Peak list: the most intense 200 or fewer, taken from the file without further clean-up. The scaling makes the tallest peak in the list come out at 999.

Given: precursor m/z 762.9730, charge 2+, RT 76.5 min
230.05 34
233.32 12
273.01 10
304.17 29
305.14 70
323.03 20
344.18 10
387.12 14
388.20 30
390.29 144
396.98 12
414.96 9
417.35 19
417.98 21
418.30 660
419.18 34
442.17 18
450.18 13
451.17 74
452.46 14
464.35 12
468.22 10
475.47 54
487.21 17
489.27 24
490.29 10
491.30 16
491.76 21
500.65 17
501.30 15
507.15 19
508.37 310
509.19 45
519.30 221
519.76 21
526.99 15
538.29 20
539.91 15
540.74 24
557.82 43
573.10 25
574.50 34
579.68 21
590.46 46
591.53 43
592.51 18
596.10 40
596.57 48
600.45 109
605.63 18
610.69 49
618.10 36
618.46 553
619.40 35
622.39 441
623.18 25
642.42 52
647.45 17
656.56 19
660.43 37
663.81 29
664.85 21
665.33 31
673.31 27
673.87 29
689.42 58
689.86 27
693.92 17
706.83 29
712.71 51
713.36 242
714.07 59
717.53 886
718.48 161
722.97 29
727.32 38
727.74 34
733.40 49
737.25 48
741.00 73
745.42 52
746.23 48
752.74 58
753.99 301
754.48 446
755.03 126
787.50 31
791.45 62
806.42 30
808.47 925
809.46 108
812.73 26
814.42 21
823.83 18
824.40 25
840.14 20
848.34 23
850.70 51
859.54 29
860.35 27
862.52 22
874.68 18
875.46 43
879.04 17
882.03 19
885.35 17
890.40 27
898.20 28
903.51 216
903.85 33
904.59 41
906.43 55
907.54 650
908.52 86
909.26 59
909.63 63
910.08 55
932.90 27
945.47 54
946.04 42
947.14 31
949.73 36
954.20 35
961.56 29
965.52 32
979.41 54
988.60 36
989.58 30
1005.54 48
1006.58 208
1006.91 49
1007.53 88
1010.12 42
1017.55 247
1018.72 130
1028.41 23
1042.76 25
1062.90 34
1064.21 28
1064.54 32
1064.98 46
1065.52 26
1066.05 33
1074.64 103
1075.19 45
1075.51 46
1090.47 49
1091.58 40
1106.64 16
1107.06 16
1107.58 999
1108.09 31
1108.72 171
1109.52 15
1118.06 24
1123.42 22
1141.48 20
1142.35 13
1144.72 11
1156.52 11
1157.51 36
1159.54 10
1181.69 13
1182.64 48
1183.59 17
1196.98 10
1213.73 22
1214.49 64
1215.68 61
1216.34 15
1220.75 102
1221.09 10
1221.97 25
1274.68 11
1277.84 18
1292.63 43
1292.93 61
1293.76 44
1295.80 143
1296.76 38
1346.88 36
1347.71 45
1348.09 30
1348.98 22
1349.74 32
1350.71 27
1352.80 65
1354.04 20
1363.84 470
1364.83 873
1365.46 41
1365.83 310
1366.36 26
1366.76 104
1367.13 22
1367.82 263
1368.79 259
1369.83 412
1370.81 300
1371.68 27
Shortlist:
1) (+304.21)-ITVVWNGK(+304.21) (secure, 99%)
Mods: a TMTpro tag on the N-terminus and a TMTpro tag on K8; Chemical formula: C59[13C]14H119N13[15N]4O17; Calculated monoisotopic mass: 1523.9321 Da; Error: -0.4 ppm; Neutral mass: 1523.931 Da
What each peak is:
| m/z | ion |
|---|---|
| 1107.58 | y7 |
| 808.47 | y4 |
| 717.53 | b4 |
| 418.30 | b1 |
| 907.54 | y5 |
| 618.46 | b3 |
| 622.39 | y3 |
| 508.37 | y2 |
| 753.99 | p-H2O^2 |
| 1017.55 | b6 |
| 519.30 | b2 |
| 903.51 | b5 |
| 1006.58 | y6 |
| 718.48 | b4 isotope |
| 390.29 | a1 |
| 1018.72 | b6 isotope |
| 600.45 | b3-H2O |
| 809.46 | y4 isotope |
| 1074.64 | b7 |
| 908.52 | y5 isotope |
| 791.45 | y4-NH3 |
| 590.46 | a3 |
| 509.19 | y2 isotope |
| 619.40 | b3 isotope |
| 419.18 | b1 isotope |

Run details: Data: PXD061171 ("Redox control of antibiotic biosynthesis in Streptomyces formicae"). Sample origin: Streptomyces formicae. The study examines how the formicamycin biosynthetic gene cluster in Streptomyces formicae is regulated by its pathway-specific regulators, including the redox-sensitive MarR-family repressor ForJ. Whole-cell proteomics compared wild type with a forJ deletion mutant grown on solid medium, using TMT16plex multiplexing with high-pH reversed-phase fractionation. Experimental condition: material: whole-cell biomass; medium: SFM agar; time: 5 days growth. The proteins underwent trypsin digestion. Spectra from Orbitrap Eclipse, fragmentation method CID. Fragment tolerance: 0.5 m/z.